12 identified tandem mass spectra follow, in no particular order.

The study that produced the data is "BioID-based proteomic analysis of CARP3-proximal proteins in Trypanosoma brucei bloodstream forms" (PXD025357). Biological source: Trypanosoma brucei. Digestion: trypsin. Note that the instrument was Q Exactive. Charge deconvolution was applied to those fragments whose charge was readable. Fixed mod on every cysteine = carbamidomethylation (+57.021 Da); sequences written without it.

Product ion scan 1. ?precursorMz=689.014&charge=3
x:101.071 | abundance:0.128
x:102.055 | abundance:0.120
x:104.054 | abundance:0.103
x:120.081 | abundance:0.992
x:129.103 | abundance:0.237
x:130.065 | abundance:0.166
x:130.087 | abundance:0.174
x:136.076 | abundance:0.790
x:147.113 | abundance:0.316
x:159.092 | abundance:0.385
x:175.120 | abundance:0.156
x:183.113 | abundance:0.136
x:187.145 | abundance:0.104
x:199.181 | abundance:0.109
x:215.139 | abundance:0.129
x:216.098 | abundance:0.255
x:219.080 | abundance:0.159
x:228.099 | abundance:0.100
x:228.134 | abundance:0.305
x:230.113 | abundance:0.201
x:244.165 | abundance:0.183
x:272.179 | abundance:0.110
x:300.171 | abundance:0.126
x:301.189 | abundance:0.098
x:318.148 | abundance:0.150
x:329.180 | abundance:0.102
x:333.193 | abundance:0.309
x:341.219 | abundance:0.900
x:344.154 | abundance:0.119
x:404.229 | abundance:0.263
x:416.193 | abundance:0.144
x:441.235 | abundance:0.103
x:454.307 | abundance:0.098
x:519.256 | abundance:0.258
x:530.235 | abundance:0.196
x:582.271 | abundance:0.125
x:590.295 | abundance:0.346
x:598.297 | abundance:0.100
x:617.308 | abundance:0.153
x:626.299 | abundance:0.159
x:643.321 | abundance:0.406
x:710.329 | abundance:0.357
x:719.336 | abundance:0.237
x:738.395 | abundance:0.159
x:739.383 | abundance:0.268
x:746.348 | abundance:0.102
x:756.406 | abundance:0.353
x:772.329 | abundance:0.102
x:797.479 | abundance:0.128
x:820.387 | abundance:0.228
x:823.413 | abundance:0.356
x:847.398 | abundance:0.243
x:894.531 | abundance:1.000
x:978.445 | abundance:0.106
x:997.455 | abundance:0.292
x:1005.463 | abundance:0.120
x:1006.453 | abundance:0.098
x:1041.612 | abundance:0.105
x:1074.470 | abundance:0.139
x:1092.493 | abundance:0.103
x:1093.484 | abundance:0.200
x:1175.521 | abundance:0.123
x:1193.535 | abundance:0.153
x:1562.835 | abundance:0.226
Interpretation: SQSVEGAMYAFPTIELPPK
Confidence in the match: confident
Explained intensity: 43%
Taxon: Trypanosoma brucei
Peaks accounted for: Q immonium (101.071) | E immonium (102.055) | M immonium (104.054) | F immonium (120.081) | y1-H2O (129.103) | y1-NH3 (130.087) | Y immonium (136.076) | y1 (147.113) | b2 (216.098) | y2 (244.165) | y3 (341.219) | internal PTIE (441.235) | y4 (454.307) | y13²⁺ (739.383) | b8-H2O (772.329) | y7 (797.479) | y15-H2O²⁺ (823.413) | y8 (894.531) | y9 (1041.612)

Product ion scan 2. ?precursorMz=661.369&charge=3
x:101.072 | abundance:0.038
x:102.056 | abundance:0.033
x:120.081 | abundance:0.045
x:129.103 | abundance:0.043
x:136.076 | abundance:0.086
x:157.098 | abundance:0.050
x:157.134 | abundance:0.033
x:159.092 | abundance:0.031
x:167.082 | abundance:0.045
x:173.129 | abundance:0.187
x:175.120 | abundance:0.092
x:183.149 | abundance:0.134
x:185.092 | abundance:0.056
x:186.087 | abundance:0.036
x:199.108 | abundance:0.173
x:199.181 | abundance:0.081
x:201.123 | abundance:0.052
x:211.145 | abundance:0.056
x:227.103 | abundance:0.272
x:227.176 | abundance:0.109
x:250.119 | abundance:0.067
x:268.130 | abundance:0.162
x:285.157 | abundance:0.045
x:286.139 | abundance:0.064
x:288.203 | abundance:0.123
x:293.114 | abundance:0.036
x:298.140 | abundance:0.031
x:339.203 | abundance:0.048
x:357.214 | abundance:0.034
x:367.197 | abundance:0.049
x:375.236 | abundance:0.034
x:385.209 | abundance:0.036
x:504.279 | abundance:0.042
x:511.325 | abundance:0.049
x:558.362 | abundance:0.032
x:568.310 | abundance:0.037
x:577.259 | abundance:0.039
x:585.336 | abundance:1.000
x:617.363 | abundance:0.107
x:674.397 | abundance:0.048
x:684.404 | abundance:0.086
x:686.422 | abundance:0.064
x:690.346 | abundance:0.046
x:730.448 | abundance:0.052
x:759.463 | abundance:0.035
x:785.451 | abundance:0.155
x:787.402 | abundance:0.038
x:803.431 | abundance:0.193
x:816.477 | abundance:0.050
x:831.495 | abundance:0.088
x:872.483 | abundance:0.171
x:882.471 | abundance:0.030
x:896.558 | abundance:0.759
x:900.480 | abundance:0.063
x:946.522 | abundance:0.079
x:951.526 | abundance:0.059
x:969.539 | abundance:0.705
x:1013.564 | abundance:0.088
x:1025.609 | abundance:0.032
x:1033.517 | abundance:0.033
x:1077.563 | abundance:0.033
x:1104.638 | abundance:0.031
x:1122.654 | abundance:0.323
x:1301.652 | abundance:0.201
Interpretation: ILVGQYEPIPSTVPAEIR
Confidence in the match: confident
Explained intensity: 65%
Taxon: Trypanosoma brucei
Peaks accounted for: Q immonium (101.072) | E immonium (102.056) | internal VG-CO (129.103) | Y immonium (136.076) | internal VG (157.098) | internal PS-H2O (167.082) | internal TV-CO (173.129) | y1 (175.120) | internal PI-CO (183.149) | internal PS (185.092) | internal GQ (186.087) | internal EP-CO (199.108) | a2 (199.181) | internal TV (201.123) | internal PI (211.145) | internal EP (227.103) | b2 (227.176) | internal PST-H2O (268.130) | internal VGQ (285.157) | internal PST (286.139) | y2 (288.203) | internal YE (293.114) | internal PAE (298.140) | internal PSTV (385.209) | b5 (511.325) | y5-NH3 (568.310) | y5 (585.336) | y6 (684.404) | y7 (785.451) | b7 (803.431) | y8 (872.483) | b8-H2O (882.471) | b8 (900.480) | y9-H2O (951.526) | y9 (969.539) | b9 (1013.564)

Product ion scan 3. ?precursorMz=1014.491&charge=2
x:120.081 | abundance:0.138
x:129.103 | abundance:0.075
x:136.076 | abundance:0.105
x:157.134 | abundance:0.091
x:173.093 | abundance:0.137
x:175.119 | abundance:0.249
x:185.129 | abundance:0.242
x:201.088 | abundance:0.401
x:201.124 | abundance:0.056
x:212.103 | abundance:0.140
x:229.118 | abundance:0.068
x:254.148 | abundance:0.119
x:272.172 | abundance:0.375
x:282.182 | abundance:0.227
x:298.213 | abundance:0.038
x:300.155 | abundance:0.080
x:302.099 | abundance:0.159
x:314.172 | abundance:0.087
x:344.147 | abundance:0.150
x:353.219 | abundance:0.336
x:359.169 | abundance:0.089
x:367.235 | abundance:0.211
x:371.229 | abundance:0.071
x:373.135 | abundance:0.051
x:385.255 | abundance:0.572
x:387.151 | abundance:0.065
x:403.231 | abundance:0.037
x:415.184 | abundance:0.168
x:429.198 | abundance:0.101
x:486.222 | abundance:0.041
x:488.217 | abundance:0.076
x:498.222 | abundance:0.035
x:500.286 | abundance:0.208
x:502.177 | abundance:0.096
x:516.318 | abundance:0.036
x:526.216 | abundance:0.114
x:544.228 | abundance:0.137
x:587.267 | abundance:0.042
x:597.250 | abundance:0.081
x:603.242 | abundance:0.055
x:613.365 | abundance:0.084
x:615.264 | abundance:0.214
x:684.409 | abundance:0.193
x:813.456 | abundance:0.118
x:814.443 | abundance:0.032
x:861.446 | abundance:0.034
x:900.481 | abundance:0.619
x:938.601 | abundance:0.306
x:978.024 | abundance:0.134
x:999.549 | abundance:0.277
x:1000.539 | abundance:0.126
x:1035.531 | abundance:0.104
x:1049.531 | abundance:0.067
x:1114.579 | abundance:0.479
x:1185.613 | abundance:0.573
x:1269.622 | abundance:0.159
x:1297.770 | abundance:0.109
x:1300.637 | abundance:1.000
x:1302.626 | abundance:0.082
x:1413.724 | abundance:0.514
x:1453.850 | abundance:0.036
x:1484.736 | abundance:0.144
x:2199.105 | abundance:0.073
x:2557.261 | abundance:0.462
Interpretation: AELDDALDADVSEALDLPR
Confidence in the match: confident
Explained intensity: 66%
Taxon: Trypanosoma brucei
Peaks accounted for: internal AL-CO (157.134) | a2 (173.093) | y1 (175.119) | internal AL (185.129) | b2 (201.088) | internal LD-CO (201.124) | internal LD (229.118) | y2 (272.172) | internal DAL (300.155) | internal DDA (302.099) | b3 (314.172) | internal LDD (344.147) | y3 (385.255) | internal LDDA (415.184) | b4 (429.198) | y4 (500.286) | b5-H2O (526.216) | b5 (544.228) | a6 (587.267) | b6-H2O (597.250) | y5 (613.365) | b6 (615.264) | y6 (684.409) | y7 (813.456) | y8 (900.481) | y9 (999.549) | y10 (1114.579) | y11 (1185.613) | y12 (1300.637) | y13 (1413.724)

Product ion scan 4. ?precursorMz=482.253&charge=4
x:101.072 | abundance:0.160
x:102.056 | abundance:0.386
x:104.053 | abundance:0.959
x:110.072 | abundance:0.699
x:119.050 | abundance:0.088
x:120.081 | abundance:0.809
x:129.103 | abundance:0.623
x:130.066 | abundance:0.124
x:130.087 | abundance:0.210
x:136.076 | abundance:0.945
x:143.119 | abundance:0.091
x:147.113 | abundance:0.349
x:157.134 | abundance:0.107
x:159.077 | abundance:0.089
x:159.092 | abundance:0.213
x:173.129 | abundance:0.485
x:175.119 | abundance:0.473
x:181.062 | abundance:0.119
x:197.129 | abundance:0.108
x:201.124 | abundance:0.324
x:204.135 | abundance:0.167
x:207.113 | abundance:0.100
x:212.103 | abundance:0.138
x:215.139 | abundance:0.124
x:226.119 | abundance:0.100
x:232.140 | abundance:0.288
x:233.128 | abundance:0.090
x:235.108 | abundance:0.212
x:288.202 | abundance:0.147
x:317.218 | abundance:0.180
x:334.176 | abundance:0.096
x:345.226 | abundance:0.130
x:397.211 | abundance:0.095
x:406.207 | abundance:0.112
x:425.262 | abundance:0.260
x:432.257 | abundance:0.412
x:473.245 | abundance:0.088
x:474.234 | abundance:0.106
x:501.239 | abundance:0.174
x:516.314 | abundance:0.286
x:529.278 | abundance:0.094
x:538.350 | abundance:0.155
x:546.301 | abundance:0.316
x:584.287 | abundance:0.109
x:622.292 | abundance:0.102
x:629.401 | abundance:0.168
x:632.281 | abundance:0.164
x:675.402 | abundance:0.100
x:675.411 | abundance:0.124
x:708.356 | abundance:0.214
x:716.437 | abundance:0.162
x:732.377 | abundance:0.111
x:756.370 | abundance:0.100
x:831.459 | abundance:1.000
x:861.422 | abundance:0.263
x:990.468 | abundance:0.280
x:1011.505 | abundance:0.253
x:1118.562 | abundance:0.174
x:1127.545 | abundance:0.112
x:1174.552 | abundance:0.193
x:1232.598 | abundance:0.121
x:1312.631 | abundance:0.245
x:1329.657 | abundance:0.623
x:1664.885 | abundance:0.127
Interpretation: ENEELHKEIEHLHLR
Confidence in the match: fairly confident
Explained intensity: 16%
Taxon: Trypanosoma brucei
Peaks accounted for: a1 (102.056) | H immonium (110.072) | y1 (175.119) | y2 (288.202) | y3 (425.262) | b12³⁺ (501.239) | y4 (538.350) | y5 (675.402) | y13-H2O (1664.885)

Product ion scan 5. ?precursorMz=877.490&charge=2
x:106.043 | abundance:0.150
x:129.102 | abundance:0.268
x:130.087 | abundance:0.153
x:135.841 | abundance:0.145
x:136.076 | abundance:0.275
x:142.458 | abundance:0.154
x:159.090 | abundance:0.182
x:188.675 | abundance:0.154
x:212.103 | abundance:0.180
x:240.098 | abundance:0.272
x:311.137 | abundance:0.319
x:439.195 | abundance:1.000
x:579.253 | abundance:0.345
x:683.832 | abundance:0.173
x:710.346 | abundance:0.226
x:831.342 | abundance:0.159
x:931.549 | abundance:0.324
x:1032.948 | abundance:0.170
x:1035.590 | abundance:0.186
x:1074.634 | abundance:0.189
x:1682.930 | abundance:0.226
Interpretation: (pyro)-QQAQSALLSSEVVAIVK
Confidence in the match: fairly confident
Explained intensity: 59%
Taxon: Trypanosoma brucei
Peaks accounted for: y1-H2O (129.102) | y1-NH3 (130.087) | a2 (212.103) | b2 (240.098) | b3 (311.137) | b4 (439.195) | b6-H2O (579.253) | b7 (710.346) | y9 (931.549)

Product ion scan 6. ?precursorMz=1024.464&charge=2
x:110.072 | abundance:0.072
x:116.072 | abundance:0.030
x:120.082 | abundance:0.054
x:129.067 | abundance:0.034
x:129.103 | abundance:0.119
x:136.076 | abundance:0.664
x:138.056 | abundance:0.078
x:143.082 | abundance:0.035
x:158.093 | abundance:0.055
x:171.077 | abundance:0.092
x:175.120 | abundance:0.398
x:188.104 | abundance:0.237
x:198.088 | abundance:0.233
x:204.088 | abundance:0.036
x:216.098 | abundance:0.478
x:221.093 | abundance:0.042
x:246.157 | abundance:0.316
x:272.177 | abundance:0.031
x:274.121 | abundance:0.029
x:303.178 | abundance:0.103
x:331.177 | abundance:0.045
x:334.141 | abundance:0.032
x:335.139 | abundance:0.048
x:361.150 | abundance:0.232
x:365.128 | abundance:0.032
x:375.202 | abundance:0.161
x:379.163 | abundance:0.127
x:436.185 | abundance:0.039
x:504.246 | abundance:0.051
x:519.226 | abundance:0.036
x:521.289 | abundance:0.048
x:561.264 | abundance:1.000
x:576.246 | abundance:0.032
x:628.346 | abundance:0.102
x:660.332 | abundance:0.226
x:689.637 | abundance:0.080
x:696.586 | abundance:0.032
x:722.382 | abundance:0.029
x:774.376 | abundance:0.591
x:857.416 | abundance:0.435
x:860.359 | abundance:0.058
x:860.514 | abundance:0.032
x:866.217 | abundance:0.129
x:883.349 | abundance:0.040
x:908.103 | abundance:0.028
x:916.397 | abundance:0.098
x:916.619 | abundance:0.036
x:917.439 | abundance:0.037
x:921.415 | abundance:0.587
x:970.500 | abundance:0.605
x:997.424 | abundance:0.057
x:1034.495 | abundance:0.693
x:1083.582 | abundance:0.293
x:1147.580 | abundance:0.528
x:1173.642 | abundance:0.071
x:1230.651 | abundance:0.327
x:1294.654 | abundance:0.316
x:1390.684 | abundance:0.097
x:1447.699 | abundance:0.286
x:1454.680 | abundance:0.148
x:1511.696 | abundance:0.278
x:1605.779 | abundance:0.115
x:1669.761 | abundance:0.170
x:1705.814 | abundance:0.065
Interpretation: NTYGTGCFLLM(ox)NVGEEAR
Confidence in the match: confident
Explained intensity: 85%
Taxon: Trypanosoma brucei
Peaks accounted for: F immonium (120.082) | Y immonium (136.076) | y1-NH3 (158.093) | y1 (175.120) | a2 (188.104) | b2-H2O (198.088) | b2 (216.098) | internal YG (221.093) | y2 (246.157) | b3-H2O (361.150) | internal GCF (365.128) | y3 (375.202) | b3 (379.163) | b4 (436.185) | y4 (504.246) | b5-H2O (519.226) | y5 (561.264) | b6-H2O (576.246) | y6 (660.332) | y7 (774.376) | y8-CH4SO (857.416) | b8-H2O (883.349) | y8 (921.415) | y9-CH4SO (970.500) | y9 (1034.495) | y10-CH4SO (1083.582) | y10 (1147.580) | y11-CH4SO (1230.651) | y11 (1294.654) | y12-CH4SO (1390.684) | y13-CH4SO (1447.699) | y12 (1454.680) | y13 (1511.696) | y15-CH4SO (1605.779) | y15 (1669.761)

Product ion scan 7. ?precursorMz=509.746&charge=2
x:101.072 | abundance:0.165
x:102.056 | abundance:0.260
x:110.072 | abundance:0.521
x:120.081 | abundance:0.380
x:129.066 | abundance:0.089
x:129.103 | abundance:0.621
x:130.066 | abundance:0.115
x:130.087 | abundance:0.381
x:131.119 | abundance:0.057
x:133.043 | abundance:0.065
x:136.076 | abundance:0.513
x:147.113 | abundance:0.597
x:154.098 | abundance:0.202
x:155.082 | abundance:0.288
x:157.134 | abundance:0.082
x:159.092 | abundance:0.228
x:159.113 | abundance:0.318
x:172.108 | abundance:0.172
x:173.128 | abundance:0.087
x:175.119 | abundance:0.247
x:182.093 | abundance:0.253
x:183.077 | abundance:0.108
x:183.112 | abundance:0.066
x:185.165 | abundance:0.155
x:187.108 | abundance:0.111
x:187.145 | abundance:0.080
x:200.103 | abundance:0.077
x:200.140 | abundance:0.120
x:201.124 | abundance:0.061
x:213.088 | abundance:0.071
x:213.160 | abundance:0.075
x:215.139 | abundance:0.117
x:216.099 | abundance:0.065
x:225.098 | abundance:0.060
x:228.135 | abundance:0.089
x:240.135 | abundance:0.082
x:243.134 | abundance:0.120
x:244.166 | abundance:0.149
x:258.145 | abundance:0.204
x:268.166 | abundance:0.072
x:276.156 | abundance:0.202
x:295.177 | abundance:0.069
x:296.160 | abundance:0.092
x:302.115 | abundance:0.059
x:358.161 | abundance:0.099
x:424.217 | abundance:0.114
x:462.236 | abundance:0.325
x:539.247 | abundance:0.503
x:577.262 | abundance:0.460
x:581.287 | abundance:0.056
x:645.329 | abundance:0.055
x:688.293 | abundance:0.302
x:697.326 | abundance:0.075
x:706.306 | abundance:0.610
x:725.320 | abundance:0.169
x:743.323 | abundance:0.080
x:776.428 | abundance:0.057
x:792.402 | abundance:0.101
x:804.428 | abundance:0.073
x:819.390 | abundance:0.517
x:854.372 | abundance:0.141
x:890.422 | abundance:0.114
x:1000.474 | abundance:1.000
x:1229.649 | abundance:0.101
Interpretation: QALEDWEK
Confidence in the match: confident
Explained intensity: 55%
Taxon: Trypanosoma brucei
Peaks accounted for: a1 (101.072) | E immonium (102.056) | y1-H2O (129.103) | y1-NH3 (130.087) | y1 (147.113) | W immonium (159.092) | a2 (172.108) | b2-H2O (182.093) | b2-NH3 (183.077) | b2 (200.103) | internal LE-CO (215.139) | internal LE (243.134) | y2-H2O (258.145) | y2 (276.156) | b3-H2O (295.177) | b3-NH3 (296.160) | internal DW (302.115) | internal LED (358.161) | b4-H2O (424.217) | y3 (462.236) | b5-H2O (539.247) | y4 (577.262) | y5-H2O (688.293) | y5 (706.306) | b6-H2O (725.320) | y6 (819.390) | b7-H2O (854.372) | y7 (890.422)

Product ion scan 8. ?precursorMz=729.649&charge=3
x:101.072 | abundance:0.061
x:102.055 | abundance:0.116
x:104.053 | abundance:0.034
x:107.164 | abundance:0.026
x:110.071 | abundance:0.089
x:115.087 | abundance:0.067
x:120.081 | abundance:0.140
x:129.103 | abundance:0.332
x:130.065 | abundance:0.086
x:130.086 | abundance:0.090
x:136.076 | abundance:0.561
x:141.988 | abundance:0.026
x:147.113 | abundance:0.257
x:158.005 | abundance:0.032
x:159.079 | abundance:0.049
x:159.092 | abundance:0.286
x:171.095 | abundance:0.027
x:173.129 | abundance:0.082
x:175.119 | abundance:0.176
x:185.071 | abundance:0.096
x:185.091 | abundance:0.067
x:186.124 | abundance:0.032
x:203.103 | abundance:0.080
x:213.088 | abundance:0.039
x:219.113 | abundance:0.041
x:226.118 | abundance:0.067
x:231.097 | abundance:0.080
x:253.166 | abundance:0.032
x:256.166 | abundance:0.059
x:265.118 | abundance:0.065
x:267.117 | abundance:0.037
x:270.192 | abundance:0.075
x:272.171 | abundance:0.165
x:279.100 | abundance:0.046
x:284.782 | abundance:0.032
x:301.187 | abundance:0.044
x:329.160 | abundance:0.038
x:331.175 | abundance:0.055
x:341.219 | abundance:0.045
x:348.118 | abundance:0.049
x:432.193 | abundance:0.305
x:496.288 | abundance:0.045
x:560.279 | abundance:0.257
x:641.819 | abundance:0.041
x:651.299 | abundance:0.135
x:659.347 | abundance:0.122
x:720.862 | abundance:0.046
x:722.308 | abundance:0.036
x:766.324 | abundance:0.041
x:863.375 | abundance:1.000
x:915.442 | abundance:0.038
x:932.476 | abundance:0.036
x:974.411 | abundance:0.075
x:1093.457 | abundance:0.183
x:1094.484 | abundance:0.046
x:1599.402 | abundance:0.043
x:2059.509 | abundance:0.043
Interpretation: AAWEYTSDAVTEPDNSSTDK
Confidence in the match: fairly confident
Explained intensity: 62%
Taxon: Trypanosoma brucei
Peaks accounted for: E immonium (102.055) | a2 (115.087) | y1-H2O (129.103) | y1-NH3 (130.086) | Y immonium (136.076) | y1 (147.113) | W immonium (159.092) | internal PD-CO (185.091) | internal TE-CO (203.103) | internal PD (213.088) | internal TE (231.097) | internal YT (265.118) | b3 (329.160) | y8²⁺ (432.193) | y6 (651.299) | b6 (722.308) | y7 (766.324) | y8 (863.375) | y9-H2O (974.411) | y10 (1093.457) | b10 (1094.484)

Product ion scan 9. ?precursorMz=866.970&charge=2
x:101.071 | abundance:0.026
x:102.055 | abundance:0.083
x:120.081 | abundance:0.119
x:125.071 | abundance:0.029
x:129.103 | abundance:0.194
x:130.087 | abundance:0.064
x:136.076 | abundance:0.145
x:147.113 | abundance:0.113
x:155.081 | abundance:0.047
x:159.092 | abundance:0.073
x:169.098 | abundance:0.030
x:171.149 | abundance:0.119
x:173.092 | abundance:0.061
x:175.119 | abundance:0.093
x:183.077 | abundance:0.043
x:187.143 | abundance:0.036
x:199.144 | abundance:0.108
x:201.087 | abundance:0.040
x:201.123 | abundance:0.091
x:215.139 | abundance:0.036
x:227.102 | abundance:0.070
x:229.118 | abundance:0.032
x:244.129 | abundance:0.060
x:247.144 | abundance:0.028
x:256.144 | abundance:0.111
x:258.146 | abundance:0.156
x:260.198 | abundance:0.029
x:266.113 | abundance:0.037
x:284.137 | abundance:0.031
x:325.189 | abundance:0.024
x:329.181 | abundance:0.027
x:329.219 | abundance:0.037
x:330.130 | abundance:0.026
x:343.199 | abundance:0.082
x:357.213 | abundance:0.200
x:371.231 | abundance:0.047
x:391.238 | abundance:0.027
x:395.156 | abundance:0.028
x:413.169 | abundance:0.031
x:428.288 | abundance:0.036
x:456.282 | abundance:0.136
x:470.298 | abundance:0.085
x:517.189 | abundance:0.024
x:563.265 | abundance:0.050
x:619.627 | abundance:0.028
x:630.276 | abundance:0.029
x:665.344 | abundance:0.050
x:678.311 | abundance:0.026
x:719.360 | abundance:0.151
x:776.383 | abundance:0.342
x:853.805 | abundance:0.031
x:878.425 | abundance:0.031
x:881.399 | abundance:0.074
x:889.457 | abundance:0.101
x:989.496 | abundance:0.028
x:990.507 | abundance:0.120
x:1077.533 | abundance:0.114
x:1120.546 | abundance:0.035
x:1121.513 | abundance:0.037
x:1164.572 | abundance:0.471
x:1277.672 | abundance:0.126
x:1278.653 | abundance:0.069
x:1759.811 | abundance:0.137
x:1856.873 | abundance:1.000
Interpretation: VVSGLISSTLGPCAMLK
Confidence in the match: confident
Explained intensity: 47%
Taxon: Trypanosoma brucei
Peaks accounted for: y1-H2O (129.103) | y1-NH3 (130.087) | y1 (147.113) | a2 (171.149) | b2 (199.144) | internal VSG (244.129) | internal SGL (258.146) | y2 (260.198) | b4-H2O (325.189) | b4 (343.199) | internal VSGL (357.213) | internal SGLI (371.231) | y3 (391.238) | a5 (428.288) | b5 (456.282) | y6 (719.360) | y7 (776.383) | y8 (889.457) | y9 (990.507) | y10 (1077.533) | y11 (1164.572) | y12 (1277.672)

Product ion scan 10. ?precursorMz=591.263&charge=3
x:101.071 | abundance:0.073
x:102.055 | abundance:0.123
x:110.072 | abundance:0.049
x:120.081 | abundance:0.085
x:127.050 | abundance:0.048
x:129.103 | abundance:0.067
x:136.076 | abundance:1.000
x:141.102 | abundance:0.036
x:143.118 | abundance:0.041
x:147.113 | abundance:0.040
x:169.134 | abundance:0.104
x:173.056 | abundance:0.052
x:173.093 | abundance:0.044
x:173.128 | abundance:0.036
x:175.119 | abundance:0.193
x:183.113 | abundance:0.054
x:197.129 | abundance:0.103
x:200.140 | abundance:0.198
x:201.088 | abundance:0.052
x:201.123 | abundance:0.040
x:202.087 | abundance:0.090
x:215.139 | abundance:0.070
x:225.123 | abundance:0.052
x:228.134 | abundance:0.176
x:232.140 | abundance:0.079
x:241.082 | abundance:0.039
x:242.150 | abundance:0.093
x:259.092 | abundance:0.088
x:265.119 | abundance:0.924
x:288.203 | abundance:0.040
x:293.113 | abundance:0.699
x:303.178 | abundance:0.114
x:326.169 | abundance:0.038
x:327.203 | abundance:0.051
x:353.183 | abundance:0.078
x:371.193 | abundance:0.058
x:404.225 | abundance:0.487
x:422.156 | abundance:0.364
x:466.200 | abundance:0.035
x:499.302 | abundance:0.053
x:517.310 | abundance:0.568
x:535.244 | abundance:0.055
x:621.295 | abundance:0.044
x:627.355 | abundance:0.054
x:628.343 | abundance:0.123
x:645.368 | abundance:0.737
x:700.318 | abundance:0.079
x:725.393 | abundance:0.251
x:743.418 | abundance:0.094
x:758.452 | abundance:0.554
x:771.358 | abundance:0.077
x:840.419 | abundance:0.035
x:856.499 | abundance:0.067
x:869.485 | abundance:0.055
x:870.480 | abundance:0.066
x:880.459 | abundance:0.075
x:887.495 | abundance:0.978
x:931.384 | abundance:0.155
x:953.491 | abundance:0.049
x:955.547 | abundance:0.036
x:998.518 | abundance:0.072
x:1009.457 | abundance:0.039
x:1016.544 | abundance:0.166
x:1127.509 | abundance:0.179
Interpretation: GDEETLPVCAAGEMHR
Confidence in the match: fairly confident
Explained intensity: 9%
Taxon: Trypanosoma brucei
Peaks accounted for: E immonium (102.055) | H immonium (110.072) | b2 (173.056) | y1 (175.119) | y8²⁺ (466.200) | y6 (700.318) | y7 (771.358) | y8 (931.384) | y10 (1127.509)

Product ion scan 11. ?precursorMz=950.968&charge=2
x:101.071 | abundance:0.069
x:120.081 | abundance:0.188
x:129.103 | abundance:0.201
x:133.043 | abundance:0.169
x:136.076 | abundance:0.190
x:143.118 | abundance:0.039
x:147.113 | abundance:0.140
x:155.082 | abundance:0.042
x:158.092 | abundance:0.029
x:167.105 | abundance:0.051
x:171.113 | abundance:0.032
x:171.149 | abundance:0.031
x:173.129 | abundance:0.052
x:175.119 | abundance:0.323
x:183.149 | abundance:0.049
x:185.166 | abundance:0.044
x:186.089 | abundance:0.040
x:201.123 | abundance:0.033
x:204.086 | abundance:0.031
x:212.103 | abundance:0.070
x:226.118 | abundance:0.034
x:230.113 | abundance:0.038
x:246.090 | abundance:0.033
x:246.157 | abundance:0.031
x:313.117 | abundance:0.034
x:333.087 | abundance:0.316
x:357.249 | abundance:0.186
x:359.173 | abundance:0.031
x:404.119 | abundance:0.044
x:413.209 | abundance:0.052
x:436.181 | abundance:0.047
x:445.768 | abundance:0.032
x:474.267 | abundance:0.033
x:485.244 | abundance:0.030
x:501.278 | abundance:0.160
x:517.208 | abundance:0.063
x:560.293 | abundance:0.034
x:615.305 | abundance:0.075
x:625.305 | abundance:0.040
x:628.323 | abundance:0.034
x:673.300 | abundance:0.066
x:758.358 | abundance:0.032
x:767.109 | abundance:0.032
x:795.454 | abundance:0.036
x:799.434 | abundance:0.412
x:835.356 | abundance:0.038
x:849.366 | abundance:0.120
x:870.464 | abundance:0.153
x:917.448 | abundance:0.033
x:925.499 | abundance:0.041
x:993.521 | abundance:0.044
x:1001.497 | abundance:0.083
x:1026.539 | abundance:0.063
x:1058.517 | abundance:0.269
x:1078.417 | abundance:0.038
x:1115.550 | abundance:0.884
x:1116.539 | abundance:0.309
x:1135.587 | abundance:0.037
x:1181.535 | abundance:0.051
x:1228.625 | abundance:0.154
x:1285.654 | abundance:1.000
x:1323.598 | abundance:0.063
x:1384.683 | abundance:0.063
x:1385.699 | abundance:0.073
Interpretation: LACGDVGIGGMAPVEEVAR
Confidence in the match: confident
Explained intensity: 57%
Taxon: Trypanosoma brucei
Peaks accounted for: C(cam) immonium (133.043) | internal GI-CO (143.118) | y1-NH3 (158.092) | internal GI (171.113) | y1 (175.119) | internal GGM (246.090) | y2 (246.157) | internal CGD (333.087) | internal IGGM (359.173) | y4 (474.267) | b5 (517.208) | b7 (673.300) | y7 (799.434) | y8 (870.464) | y9 (1001.497) | y10 (1058.517) | y11 (1115.550) | b13-H2O (1181.535) | y12 (1228.625) | y13 (1285.654)

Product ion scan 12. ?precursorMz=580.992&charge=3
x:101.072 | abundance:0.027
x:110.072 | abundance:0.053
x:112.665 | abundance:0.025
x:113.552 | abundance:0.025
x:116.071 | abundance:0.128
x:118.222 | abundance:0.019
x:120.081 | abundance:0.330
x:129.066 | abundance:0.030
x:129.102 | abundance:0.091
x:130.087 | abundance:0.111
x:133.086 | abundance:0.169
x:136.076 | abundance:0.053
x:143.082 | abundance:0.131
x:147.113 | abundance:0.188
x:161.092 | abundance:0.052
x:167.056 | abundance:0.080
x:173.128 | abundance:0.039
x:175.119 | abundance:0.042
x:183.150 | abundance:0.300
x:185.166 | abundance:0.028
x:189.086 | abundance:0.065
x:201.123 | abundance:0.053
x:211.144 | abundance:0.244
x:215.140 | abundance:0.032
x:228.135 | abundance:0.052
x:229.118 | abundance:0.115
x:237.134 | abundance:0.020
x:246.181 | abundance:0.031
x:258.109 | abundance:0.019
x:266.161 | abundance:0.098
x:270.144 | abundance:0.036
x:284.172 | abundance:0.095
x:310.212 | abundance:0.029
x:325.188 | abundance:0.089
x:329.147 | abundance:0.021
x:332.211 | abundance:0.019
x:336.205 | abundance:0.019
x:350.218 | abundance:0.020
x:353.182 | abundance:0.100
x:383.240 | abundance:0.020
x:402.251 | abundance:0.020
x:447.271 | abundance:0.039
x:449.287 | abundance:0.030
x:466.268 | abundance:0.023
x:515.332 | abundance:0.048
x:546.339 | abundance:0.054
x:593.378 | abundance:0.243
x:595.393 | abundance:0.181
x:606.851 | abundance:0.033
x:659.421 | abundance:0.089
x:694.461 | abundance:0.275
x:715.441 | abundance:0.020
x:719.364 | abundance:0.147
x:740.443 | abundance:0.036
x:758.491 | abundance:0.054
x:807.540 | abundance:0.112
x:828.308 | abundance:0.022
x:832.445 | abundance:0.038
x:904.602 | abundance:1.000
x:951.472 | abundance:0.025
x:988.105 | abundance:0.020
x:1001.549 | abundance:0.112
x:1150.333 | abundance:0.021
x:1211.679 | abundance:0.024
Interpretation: STVELPINFFPLVHK
Confidence in the match: confident
Explained intensity: 28%
Taxon: Trypanosoma brucei
Peaks accounted for: H immonium (110.072) | F immonium (120.081) | y1-H2O (129.102) | y1-NH3 (130.087) | y1 (147.113) | a2 (161.092) | b2 (189.086) | y2-H2O (266.161) | b3-H2O (270.144) | y2 (284.172) | internal PLV (310.212) | internal PIN (325.188) | internal LVH (350.218) | y3 (383.240) | internal PLVH (447.271) | y5 (593.378) | y6 (740.443) | y10 (1211.679)